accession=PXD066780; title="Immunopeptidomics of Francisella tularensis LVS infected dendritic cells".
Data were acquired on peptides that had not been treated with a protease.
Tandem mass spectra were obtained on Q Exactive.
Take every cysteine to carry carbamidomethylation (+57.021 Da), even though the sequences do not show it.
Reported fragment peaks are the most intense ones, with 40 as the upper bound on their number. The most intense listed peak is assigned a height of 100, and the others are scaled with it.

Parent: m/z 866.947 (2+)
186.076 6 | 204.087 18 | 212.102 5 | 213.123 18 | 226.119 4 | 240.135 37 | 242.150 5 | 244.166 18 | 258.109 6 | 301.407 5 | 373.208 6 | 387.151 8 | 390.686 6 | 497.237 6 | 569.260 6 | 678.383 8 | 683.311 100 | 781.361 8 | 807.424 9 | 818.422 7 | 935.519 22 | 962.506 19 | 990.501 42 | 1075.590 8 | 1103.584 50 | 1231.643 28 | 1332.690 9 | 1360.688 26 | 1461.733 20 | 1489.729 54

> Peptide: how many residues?
15 residues in total.

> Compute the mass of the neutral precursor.
1731.879 Da, the result of (m/z minus 1.00728) times 2.

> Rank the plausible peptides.
(-17.03)-QREATNPPIIQEEKP (99%)

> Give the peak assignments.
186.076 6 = unknown | 204.087 18 = unknown | 212.102 5 = int. NP | 213.123 18 = unknown | 226.119 4 = unknown | 240.135 37 = unknown | 242.150 5 = int. IQ | 244.166 18 = y2+ | 258.109 6 = int. QE | 301.407 5 = unknown | 373.208 6 = y3+ | 387.151 8 = int. QEE | 390.686 6 = b7++ | 497.237 6 = unknown | 569.260 6 = unknown | 678.383 8 = int. PPIIQE | 683.311 100 = b6+ | 781.361 8 = unknown | 807.424 9 = unknown | 818.422 7 = unknown | 935.519 22 = y8-H2O+ | 962.506 19 = a9+ | 990.501 42 = b9+ | 1075.590 8 = a10+ | 1103.584 50 = b10+ | 1231.643 28 = b11+ | 1332.690 9 = a12+ | 1360.688 26 = b12+ | 1461.733 20 = a13+ | 1489.729 54 = b13+